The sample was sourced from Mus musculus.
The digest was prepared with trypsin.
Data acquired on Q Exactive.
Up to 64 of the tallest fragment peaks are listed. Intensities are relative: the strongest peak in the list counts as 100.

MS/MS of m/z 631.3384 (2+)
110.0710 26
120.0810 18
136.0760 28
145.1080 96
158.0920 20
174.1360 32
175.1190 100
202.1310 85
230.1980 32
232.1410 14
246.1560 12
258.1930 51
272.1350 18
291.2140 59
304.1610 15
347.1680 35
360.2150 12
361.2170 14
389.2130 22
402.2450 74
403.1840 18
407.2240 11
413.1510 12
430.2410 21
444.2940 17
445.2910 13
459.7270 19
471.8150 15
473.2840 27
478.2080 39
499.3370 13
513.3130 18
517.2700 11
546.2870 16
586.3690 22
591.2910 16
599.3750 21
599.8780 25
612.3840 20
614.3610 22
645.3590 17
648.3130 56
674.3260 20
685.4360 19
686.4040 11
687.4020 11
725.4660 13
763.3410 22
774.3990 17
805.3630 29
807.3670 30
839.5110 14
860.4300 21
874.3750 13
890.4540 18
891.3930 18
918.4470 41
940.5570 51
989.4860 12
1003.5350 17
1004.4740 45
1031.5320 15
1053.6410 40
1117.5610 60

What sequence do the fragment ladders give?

The 2+ precursor at m/z 631.3384 corresponds to a neutral mass of 1260.662 Da.

The y series goes from the C-terminus, and its starting value is water plus a proton (19.018):
y1 175.1190: +156.1012 = R
y3 402.2450: +227.1260 = possibly A + R, or L/I + N, or Q + V (order not shown)
y4 517.2700: +115.0250 = D
y5 648.3130: +131.0430 = M
y6 763.3410: +115.0280 = D
y7 891.3930: +128.0520 = Q
y8 1004.4740: +113.0810 = L/I
Delta (MH+ - last y): 257.20 = L/I with the terminal +144.10

b series, reading in from the N-terminus, initial value a proton (1.007):
b1 258.1930: +257.1857 = L/I with the terminal +144.10
b3 499.3370: +241.1440 = possibly L/I + Q (order not shown)
b4 614.3610: +115.0240 = D
b6 860.4300: +246.0690 = possibly D + M (order not shown)
From the last b ion up to MH+ less water: 383.23 = unidentified residues

That gives [iTRAQ4plex]-LLQDMD<gap 227.1260>R; these steps do not settle the rest. L is written for L/I.

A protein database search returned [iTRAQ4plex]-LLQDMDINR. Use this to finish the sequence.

227.1260 Da is IN, whose residues add up to 227.127.
Peptide mass: 1260.662 Da (calculated).

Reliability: 99%
Matched peaks:
145.1080	cleaved tag
158.0920	y1-17
175.1190	y1
230.1980	a1
258.1930	b1
272.1350	y2-17
402.2450	y3
499.3370	b3
517.2700	y4
586.3690	a4
614.3610	b4
648.3130	y5
763.3410	y6
860.4300	b6
874.3750	y7-17
891.3930	y7
1004.4740	y8